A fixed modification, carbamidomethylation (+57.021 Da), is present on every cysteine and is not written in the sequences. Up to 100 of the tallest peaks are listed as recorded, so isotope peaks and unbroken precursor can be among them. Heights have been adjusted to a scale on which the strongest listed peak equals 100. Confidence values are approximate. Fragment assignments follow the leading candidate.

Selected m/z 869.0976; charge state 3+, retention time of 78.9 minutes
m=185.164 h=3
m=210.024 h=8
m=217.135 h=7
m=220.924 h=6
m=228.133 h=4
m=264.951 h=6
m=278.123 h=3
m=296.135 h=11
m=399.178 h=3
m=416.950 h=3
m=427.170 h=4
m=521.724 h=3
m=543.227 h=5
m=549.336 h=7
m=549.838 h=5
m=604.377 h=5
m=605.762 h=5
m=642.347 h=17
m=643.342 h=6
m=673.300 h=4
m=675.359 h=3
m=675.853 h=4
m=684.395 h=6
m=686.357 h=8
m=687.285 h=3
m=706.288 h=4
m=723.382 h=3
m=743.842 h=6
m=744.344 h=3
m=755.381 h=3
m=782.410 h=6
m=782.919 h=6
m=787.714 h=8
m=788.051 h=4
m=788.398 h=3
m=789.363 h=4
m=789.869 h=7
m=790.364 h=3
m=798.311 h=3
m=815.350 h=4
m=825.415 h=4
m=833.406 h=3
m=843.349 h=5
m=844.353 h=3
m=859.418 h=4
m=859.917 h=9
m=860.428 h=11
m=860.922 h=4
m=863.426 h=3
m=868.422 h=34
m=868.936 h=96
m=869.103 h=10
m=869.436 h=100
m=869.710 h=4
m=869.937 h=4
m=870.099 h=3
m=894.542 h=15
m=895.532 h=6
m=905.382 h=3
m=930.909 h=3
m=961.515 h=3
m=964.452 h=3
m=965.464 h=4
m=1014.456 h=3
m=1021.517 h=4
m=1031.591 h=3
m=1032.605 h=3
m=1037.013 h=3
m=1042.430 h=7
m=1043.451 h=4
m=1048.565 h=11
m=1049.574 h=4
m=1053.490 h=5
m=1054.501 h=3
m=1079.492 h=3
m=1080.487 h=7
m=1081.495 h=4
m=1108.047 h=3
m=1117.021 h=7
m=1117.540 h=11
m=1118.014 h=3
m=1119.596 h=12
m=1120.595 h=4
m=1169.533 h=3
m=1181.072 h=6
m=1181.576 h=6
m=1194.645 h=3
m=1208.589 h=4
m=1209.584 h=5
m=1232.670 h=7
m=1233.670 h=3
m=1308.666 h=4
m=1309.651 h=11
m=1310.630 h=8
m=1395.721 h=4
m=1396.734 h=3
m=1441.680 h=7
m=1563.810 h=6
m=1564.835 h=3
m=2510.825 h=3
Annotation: 604.377 = y5, 961.515 = y8 +DEI, 1048.565 = y9 +S, 1119.596 = y10 +A, 1232.670 = y11 +L, 1395.721 = y12 +Y, 1563.810 = y14 +PA, 782.410 = y14++, 1037.013 = y18++, 1117.021 = y19++ +C, 1181.072 = y20++ +K, 787.714 = y20+++, 825.415 = y21+++ +L, 905.382 = b7, 1042.430 = b8 +H, 521.724 = b8++, 605.762 = b10++ +PA, 743.842 = b12++ +YL, 1108.047 = y19-H2O++, 1043.451 = b18-NH3++, 217.135 = a2, 863.426 = precursor-NH3+++, 744.344 = b12++ M+1, 788.051 = y20+++ M+1, 1049.574 = y9 M+1, 1120.595 = y10 M+1, 1181.576 = y20++ M+1, 1233.670 = y11 M+1, 1396.734 = y12 M+1
Top candidate: MLKCNEEHPAYLASDEITTVRK (almost certain)
Modified residues: only the fixed ones
Mass error: +1.3 ppm
Cleavages seen: 12 of 21
Protein match: Dynamin-like GTPase OPA1, mitochondrial (OPA1, O60313)
Position in protein: 798-819
Precursor neutral mass: 2604.271 Da
Order not fixed by the main ion series: N5-E7, P9-A10, D15-I17, T18-K22
Further peaks fit a co-eluting peptide: YGAHNYHPLPVALER, charge 2, m/z 868.94; its peaks: 543.227 = b5, 706.288 = b6, 843.349 = b7, 894.542 = y8, 1031.591 = y9, 1053.490 = b9

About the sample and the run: The study covers Homo sapiens and Mus musculus. Protease used: trypsin. The measurements were made on Q Exactive.